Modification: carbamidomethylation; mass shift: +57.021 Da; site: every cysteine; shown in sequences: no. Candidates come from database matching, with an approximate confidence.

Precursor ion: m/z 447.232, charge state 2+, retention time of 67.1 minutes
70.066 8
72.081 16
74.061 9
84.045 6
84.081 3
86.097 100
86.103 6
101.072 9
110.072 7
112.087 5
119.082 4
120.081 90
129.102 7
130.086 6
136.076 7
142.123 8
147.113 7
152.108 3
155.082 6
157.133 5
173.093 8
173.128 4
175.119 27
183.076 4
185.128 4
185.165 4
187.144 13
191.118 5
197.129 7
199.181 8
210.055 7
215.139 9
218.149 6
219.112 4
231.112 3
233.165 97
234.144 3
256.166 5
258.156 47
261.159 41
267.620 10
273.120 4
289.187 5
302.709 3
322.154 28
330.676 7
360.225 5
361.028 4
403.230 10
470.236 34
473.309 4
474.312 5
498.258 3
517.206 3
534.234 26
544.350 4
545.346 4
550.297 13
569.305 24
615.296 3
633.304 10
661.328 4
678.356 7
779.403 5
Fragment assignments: 175.12 -> y1; 322.15 -> y2; 534.23 -> y4; 267.62 -> y4^2; 633.30 -> y5; 261.16 -> b2; 360.23 -> b3; 258.16 -> y2-64; 470.24 -> y4-64; 517.21 -> y4-17; 569.31 -> y5-64; 615.30 -> y5-18; 233.17 -> a2; 197.13 -> internal VP; 70.07 -> immonium P; 72.08 -> immonium V; 86.10 -> immonium L/I; 112.09 -> immonium R-17; 120.08 -> immonium F
Plausible peptides:
#1 FIVPDM(ox)R (confidence 0.80)
Precursor neutral mass: 892.449 Da

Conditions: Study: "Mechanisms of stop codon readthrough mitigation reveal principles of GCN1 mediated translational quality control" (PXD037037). The study's record names Caenorhabditis elegans and Homo sapiens. The peptides result from digestion with trypsin. Spectra from Q Exactive HF, fragmentation method HCD.